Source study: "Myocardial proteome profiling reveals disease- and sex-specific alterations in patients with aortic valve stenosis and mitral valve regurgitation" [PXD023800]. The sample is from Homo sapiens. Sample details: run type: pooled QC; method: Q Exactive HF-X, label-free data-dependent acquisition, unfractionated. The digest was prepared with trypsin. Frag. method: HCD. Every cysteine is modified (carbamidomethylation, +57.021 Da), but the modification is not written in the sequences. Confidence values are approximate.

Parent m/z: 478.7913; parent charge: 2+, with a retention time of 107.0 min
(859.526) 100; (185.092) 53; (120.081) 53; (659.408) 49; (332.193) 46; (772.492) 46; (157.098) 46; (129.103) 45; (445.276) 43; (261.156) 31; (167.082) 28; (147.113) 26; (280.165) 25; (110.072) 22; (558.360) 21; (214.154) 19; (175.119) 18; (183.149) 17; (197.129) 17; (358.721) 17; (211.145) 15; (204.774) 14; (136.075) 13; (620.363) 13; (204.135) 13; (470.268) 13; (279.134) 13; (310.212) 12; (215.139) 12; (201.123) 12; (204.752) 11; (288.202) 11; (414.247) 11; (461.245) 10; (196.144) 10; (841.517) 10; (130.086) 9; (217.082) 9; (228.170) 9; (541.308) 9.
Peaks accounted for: y1 at 147.113, y2 at 204.135, y3 at 261.156, y4 at 332.193, y5 at 445.276, y6 at 558.360, y7 at 659.408, y8 at 772.492, y9 at 859.526, b2 at 185.092, y1-H2O at 129.103, y1-NH3 at 130.086, y9-H2O at 841.517, b2-H2O at 167.082, b3-H2O at 280.165, a2 at 157.098, int LT-H2O at 197.129, int SL at 201.123, int LT at 215.139
First choice: PSLTILAGGK
Confidence: 0.99
Could also be: nothing close
Calculated mass: 955.5702 Da; Precursor mass error: -2.3 ppm; Explained intensity: 66%; Cleavages seen: 9 of 9; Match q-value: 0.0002; Protein: Delta-1-pyrroline-5-carboxylate dehydrogenase, mitochondrial (ALDH4A1, P30038); Position in protein: 411-420; Species: Homo sapiens; Precursor neutral mass: 955.568 Da